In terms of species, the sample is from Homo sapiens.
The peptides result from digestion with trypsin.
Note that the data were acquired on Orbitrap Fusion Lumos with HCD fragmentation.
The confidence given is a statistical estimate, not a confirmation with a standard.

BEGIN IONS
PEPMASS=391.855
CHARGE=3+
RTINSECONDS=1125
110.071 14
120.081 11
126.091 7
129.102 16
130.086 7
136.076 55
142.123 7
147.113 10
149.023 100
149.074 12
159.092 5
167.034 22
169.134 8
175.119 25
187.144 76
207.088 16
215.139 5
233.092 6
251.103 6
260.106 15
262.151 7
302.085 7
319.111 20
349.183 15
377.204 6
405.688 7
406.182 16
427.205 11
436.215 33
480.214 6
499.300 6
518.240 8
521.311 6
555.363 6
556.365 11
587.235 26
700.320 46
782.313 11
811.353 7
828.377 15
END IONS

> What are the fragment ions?
| m/z | ion |
|---|---|
| 175.119 | y1 |
| 427.205 | y3 |
| 587.235 | y4 |
| 700.320 | y5 |
| 828.377 | y6 |
| 480.214 | y7(2+) |
| 215.139 | b2 |
| 811.353 | y6-NH3 |
| 405.688 | y6-H2O(2+) |
| 406.182 | y6-NH3(2+) |
| 187.144 | a2 |
| 110.071 | immonium H |

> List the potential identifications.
{"TIMQLC[+57.0215]HDR": "confident"}